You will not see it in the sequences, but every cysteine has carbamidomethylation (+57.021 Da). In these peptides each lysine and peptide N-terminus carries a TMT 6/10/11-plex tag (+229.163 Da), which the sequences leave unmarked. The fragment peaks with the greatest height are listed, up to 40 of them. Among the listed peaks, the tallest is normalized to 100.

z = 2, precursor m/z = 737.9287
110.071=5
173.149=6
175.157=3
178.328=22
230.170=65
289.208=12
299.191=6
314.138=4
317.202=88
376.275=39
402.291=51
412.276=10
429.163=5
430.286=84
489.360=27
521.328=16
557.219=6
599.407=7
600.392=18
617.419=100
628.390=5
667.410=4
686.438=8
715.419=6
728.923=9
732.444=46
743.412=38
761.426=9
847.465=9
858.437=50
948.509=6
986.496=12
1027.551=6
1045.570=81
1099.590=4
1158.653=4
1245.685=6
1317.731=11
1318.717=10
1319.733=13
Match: SLSPEDQIK [favoured, 75%]; anything else [outside chance, 25%]
Interpreted peaks: 617.419 = y3, 317.202 = b1, 430.286 = b2, 1045.570 = y7, 230.170 = tag ion, 402.291 = a2, 858.437 = b6, 732.444 = y4, 376.275 = y1, 743.412 = b5, 489.360 = y2, 600.392 = y3-NH3, 986.496 = b7, 289.208 = a1, 412.276 = b2-H2O, 728.923 = precursor-H2O²⁺, 599.407 = y3-H2O, 1027.551 = y7-H2O, 715.419 = y4-NH3, 429.163 = internal-SPED, 1099.590 = b8, 1158.653 = y8

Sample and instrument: The sample material stems from Homo sapiens. Experimental condition: material: cultured cells. Proteolysis: trypsin. Tandem mass spectra were obtained on Orbitrap Fusion Lumos by means of HCD fragmentation.